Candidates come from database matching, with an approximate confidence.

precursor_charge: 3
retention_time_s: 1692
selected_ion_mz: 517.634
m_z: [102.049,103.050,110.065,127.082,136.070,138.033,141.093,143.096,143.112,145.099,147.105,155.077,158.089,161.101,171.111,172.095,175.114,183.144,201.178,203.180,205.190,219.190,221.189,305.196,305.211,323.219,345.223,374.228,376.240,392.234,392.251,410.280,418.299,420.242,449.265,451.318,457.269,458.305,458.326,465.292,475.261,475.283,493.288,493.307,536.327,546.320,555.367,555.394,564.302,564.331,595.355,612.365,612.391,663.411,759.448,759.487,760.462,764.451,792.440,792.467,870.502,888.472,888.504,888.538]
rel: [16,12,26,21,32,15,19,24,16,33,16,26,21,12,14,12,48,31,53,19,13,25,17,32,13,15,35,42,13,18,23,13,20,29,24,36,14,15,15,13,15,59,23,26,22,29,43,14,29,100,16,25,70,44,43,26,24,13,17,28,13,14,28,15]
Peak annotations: [(345.223, "y3 +GIR"), (458.305, "y4 +L"), (555.367, "y5 +P"), (612.391, "y6 +G"), (759.448, "y7 +F"), (888.504, "y8 +E"), (392.251, "b1 +(itraq8)-S"), (493.288, "b2 +T"), (564.331, "b3 +A"), (663.411, "b4 +V"), (792.440, "b5 +E"), (595.355, "y6-NH3"), (475.283, "b2-H2O"), (546.320, "b3-H2O"), (465.292, "a2"), (536.327, "a3"), (764.451, "a5")]
Hits:
1. (itraq8)-STAVEFGPLGIR (prob. 0.99)
Modified residues: an iTRAQ 8-plex tag on the N-terminus
Molecular formula: C63[13C]7H115N18[15N]O20
Calculated mass: 1549.8771 Da
Share of listed intensity explained: 36%
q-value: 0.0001
Residues the ladder does not order: G10-R12

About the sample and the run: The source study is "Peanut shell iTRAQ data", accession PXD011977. Taxon: Arachis hypogaea. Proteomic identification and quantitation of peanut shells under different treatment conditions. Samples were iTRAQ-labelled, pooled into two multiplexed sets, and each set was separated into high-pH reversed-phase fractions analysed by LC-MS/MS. Proteins were digested with trypsin. Instrument used: TripleTOF 5600.